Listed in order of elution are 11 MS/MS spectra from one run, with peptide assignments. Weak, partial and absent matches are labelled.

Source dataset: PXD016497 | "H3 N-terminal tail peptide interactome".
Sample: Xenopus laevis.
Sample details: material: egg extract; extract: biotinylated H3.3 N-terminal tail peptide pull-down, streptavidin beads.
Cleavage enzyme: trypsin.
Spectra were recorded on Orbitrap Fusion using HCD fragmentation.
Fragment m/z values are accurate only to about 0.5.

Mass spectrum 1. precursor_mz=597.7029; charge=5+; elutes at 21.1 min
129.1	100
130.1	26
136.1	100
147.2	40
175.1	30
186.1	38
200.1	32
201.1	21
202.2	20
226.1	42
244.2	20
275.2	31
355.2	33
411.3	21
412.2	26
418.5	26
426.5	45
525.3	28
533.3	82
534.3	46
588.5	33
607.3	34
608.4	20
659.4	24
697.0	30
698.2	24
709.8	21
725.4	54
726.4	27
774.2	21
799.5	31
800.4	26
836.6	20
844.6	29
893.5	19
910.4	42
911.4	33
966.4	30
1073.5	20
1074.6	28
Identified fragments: 147.2 -> y(1) +K, 275.2 -> y(2) +K, 412.2 -> y(3) +H, 525.3 -> y(4) +I, 725.4 -> y(6) +AE, 910.4 -> y(8) +GQ, 1073.5 -> y(9) +Y, 799.5 -> y(14) 2+, 129.1 -> y(1)-H2O, 774.2 -> a(8), 533.3 -> y(14) 3+ or b(5)-H2O, 136.1 -> imm Y, 726.4 -> y(6) M+1
Best match: NSSYVHGGLDATGKPQEAVYGQAEIHKK
Confidence in the match: 0.90
Other contenders: nothing close

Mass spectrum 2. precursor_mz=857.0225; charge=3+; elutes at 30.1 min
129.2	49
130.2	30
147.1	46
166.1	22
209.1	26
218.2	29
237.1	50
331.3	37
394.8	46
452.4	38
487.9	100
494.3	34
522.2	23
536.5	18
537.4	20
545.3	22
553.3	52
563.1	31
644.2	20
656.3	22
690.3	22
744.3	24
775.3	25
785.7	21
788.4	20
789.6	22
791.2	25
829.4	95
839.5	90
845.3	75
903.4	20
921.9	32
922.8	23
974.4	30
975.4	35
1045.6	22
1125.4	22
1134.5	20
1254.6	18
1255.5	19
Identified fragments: none made
Best match: no confident match

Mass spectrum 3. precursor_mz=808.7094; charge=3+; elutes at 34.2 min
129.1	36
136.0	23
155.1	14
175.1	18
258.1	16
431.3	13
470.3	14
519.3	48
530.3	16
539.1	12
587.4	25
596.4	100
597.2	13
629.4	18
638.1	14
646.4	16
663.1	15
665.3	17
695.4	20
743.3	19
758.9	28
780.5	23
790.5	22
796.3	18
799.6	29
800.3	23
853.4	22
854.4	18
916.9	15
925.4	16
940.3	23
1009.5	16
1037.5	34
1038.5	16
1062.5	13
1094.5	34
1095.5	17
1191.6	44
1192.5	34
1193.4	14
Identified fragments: none made
Best match: not identified

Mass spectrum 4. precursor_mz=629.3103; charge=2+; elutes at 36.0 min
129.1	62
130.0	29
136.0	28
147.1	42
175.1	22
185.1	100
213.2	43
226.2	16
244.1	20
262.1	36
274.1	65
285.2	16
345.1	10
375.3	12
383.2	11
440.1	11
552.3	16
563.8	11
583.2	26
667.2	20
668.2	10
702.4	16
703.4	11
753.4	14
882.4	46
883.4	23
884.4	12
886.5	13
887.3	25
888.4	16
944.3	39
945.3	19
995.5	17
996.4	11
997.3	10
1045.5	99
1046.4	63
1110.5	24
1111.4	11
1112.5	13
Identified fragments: 175.1 -> y(1) +R, 274.1 -> y(2) +V, 552.3 -> y(4) +YD, 667.2 -> y(5) +D, 887.3 -> y(7) +GY, 944.3 -> y(8) +G, 1045.5 -> y(9) +T, 213.2 -> b(2) +LV, 563.8 -> y(10)-H2O 2+, 185.1 -> a(2), 136.0 -> imm Y, 668.2 -> y(5) M+1, 888.4 -> y(7) M+1, 945.3 -> y(8) M+1, 1046.4 -> y(9) M+1
Best match: LVTGGYDYDVR
Confidence in the match: 0.98
Other contenders: nothing close

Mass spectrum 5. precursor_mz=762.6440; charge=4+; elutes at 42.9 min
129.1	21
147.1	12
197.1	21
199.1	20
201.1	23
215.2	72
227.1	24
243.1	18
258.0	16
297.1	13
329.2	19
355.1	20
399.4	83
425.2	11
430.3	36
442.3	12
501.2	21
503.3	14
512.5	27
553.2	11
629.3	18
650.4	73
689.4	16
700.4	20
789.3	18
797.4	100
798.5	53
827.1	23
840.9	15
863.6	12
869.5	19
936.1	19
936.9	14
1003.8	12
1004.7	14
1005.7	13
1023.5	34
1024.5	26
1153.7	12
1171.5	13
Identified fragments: 147.1 -> y(1) +K, 430.3 -> y(4) +PVS, 501.2 -> y(5) +A, 629.3 -> y(6) +Q, 700.4 -> y(7) +A, 797.4 -> y(8) +P, 399.4 -> y(8) 2+, 1023.5 -> y(10) +PE, 512.5 -> y(10) 2+, 689.4 -> y(14) 2+, 650.4 -> y(19) 3+, 936.1 -> y(28) 3+, 243.1 -> b(2) +EL, 129.1 -> y(1)-H2O, 425.2 -> b(4)-H2O, 553.2 -> b(5)-H2O, 215.2 -> a(2), 1003.8 -> y(20) 2+ or b(20)-H2O 2+, 798.5 -> y(8) M+1
Best match: ELAEQLGLSTGDKEKAPGAEPEPAQAPVSK
Confidence in the match: 0.90
Other contenders: nothing close

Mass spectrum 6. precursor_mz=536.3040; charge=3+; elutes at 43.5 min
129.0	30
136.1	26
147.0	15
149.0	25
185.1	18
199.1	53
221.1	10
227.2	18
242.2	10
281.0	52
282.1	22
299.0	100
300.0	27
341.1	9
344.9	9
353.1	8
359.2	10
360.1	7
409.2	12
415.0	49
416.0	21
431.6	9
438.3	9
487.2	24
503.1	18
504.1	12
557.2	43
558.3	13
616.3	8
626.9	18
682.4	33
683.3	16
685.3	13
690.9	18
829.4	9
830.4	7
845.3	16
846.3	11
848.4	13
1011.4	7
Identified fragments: 557.2 -> y(5), 685.3 -> y(6) +K, 848.4 -> y(7) +Y, 1011.4 -> y(8) +Y, 626.9 -> y(11) 2+ +GLA, 690.9 -> y(12) 2+ +Q, 227.2 -> b(2) +LL, 299.0 -> b(6) 2+, 199.1 -> a(2), 136.1 -> imm Y, 558.3 -> y(5) M+1
Best match: LLQGLAYYKPPSTR
Confidence in the match: 0.90
Other contenders: nothing close

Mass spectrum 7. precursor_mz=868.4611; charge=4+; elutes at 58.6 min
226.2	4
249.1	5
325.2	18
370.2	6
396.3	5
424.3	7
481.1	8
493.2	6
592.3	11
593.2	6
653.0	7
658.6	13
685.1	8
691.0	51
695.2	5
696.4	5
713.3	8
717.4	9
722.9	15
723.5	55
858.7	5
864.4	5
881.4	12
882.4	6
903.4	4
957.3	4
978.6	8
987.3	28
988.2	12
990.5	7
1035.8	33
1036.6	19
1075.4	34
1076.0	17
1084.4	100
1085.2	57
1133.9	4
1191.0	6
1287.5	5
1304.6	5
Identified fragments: 987.3 -> y(18) 2+, 658.6 -> y(18) 3+, 1035.8 -> y(19) 2+ +P, 691.0 -> y(19) 3+, 1084.4 -> y(20) 2+ +P, 723.5 -> y(20) 3+, 1133.9 -> y(21) 2+ +V, 1191.0 -> y(22) 2+ +N, 370.2 -> b(4), 713.3 -> b(7) +QSQ, 881.4 -> b(9) +PA, 978.6 -> b(10) +P, 1304.6 -> b(13) +LNV, 1075.4 -> y(20)-H2O 2+, 717.4 -> y(20)-H2O 3+, 481.1 -> b(5)-NH3, 695.2 -> b(7)-H2O, 882.4 -> b(9) M+1
Best match: QSGPQSQPAPLNVPPPAAPVLGTINDENRRPPR
Confidence in the match: 0.90
Other contenders: nothing close

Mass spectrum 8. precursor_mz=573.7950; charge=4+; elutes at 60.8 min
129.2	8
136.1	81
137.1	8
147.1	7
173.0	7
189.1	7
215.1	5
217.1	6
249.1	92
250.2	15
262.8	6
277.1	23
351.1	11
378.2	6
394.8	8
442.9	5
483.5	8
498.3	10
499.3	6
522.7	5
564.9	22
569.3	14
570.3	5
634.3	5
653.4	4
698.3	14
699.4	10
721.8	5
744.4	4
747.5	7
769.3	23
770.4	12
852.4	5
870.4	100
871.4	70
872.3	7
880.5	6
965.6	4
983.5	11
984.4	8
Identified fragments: 147.1 -> y(1) +K, 634.3 -> y(5), 747.5 -> y(6) +L, 483.5 -> b(5), 698.3 -> b(7) +SQ, 129.2 -> y(1)-H2O, 983.5 -> b(10)-H2O, 569.3 -> prec-H2O 4+, 984.4 -> b(10)-H2O M+1
Best match: GTPVQSQVFGTQDSLLEMNLK
Confidence in the match: 0.85
Other contenders: nothing close

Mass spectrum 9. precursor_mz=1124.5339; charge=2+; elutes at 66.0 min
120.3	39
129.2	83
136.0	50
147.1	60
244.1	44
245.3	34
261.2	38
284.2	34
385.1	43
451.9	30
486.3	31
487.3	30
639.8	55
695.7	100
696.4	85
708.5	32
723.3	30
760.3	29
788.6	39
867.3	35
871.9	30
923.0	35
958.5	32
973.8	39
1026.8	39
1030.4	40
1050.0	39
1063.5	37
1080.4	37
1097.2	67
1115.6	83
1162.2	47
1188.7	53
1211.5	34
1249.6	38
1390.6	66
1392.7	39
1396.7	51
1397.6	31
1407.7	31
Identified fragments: none made
Best match: no peptide assigned

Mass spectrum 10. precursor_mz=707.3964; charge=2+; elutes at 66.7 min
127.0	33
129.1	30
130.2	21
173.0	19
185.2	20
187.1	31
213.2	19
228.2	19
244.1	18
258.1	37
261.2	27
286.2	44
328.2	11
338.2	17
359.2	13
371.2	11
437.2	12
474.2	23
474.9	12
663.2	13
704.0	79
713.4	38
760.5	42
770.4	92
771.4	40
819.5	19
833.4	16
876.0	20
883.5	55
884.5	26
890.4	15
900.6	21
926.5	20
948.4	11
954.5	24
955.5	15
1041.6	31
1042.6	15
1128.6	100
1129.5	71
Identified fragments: 713.4 -> y(6), 770.4 -> y(7) +G, 883.5 -> y(8) +L, 954.5 -> y(9) +A, 1041.6 -> y(10) +S, 1128.6 -> y(11) +S, 286.2 -> b(2) +VW, 258.1 -> a(2), 771.4 -> y(7) M+1, 884.5 -> y(8) M+1, 955.5 -> y(9) M+1, 1042.6 -> y(10) M+1, 1129.5 -> y(11) M+1
Best match: VWSSALGPSQLLR
Confidence in the match: 0.99
Other contenders: nothing close

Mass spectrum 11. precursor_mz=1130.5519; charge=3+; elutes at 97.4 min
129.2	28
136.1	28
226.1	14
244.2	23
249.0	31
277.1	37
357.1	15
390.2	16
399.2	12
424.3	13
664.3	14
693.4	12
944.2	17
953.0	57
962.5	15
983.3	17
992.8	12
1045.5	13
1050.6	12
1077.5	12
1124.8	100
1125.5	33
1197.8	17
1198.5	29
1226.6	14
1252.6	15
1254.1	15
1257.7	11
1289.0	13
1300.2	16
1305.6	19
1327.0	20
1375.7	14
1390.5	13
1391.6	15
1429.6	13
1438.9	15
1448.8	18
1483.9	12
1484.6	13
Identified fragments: 664.3 -> y(6), 962.5 -> y(9) +AQV, 1077.5 -> y(10) +D, 1305.6 -> y(12) +DL, 983.3 -> y(18) 2+, 1198.5 -> y(22) 2+, 1327.0 -> y(24) 2+ +EQ, 1390.5 -> y(25) 2+ +Q, 1483.9 -> y(27) 2+ +AD, 277.1 -> b(2) +IY, 424.3 -> b(3) +F, 249.0 -> a(2), 136.1 -> imm Y
Best match: IYFADQEQFPSVSDSELKDLDAQVTELSSK
Confidence in the match: 0.90
Other contenders: nothing close